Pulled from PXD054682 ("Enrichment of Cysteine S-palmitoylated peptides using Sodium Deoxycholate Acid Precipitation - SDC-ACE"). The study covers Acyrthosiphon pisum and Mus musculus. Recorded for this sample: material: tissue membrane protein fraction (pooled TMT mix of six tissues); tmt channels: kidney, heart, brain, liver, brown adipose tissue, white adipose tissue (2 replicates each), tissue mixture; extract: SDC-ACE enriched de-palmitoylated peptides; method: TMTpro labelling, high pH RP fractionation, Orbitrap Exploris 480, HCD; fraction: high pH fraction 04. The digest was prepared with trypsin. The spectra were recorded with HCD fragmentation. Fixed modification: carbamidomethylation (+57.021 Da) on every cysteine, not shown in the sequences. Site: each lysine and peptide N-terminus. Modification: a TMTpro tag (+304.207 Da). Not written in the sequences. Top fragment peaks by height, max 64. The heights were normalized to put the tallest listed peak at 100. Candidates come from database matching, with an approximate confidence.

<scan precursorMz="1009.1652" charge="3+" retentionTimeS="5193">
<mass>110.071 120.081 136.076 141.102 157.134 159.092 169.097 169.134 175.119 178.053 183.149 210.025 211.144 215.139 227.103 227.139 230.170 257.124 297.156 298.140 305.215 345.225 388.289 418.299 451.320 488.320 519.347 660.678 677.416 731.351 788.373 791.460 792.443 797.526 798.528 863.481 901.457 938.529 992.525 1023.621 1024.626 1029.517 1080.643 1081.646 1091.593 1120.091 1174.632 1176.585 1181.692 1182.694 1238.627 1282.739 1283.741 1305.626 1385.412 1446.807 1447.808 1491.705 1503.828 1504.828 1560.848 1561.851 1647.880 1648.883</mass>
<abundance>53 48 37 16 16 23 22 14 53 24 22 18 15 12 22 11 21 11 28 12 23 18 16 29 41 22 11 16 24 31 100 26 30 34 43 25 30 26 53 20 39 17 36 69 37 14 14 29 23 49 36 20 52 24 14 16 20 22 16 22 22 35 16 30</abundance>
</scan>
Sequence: ITGTN(deam)AEVM(ox)PAQWEFQIGPCEGIR
Reliability: fairly high
Also possible: nothing close
Modifications: deamidation on N5 and oxidation on M9
Molecular formula: C126[13C]7H206N32[15N]2O42S2
Explained intensity: 40%
From protein: Glutamine synthetase (Glul, P15105)
Residues: 190-213
Assignments: y1 = 175.119, y3 = 345.225, y6 = 731.351, y7 = 788.373, y8 = 901.457, y9 = 1029.517, y10 = 1176.585, y11 = 1305.626, y12 = 1491.705, b1 = 418.299, b2 = 519.347, b4 = 677.416, b5 = 792.443, b6 = 863.481, b7 = 992.525, b8 = 1091.593, b9 = 1238.627, b9-CH4SO = 1174.632, PAQ internal = 297.156, imm. F = 120.081, imm. W = 159.092, tag ion = 305.215